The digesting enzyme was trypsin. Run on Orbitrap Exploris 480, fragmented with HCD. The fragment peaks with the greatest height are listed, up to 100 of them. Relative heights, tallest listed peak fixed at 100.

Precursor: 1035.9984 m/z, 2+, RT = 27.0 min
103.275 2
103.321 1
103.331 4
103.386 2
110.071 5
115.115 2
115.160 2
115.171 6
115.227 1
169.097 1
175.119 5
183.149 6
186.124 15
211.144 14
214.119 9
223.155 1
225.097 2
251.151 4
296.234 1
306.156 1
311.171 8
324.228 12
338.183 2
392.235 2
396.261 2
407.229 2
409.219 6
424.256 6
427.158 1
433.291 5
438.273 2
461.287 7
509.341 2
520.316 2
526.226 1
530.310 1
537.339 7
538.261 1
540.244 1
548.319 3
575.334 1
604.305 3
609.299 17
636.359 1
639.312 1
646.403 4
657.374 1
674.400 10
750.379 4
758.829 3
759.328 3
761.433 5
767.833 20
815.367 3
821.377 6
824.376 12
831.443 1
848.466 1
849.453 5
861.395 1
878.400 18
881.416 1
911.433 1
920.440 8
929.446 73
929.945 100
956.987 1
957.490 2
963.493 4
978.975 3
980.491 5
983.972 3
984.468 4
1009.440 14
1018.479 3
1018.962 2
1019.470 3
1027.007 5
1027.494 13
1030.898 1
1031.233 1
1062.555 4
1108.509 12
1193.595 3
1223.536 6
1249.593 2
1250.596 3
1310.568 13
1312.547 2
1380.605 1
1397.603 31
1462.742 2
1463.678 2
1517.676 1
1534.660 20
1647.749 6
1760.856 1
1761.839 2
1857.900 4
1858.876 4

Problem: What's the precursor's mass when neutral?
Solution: 2069.982 Da [(m/z − 1.00728) × 2].

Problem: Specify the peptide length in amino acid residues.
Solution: 19 residues.

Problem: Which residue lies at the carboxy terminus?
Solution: R = arginine.

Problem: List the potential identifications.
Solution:
* NVPILHSSDVMGPDAEAYR: 0.99

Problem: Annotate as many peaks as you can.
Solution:
ion	m/z
y17^2 isotope	929.95
y17^2	929.45
y13	1397.60
y14	1534.66
y14^2	767.83
y8	878.40
y5	609.30
a2	186.12
y9	1009.44
int(PI)	211.14
y12	1310.57
parent-NH3^2	1027.49
y15^2	824.38
int(PIL)	324.23
y10	1108.51
b6	674.40
b2	214.12
y17-H2O^2	920.44
b3	311.17
int(PILH)	461.29
b5	537.34
int(PI-CO)	183.15
y3	409.22
b4	424.26
y15	1647.75
y11	1223.54
y7	821.38
y1	175.12
imm H	110.07
b7	761.43
b9	963.49
a6	646.40
int(LH)	251.15
b10	1062.56
y14-H2O^2 isotope	759.33
y14-H2O^2	758.83
b11	1193.60
y18^2	978.98
int(PILHS)	548.32
y15-H2O^2	815.37
y2	338.18
a5	509.34
int(HS)	225.10
b4-NH3	407.23
a4	396.26
b5-NH3	520.32
int(HSSD)	427.16
int(LH-CO)	223.16
y4	538.26
b6-NH3	657.37
b8-NH3	831.44
b8	848.47

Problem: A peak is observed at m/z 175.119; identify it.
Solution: m/z 175.119 represents y1, namely the last residue (R), charge 1+.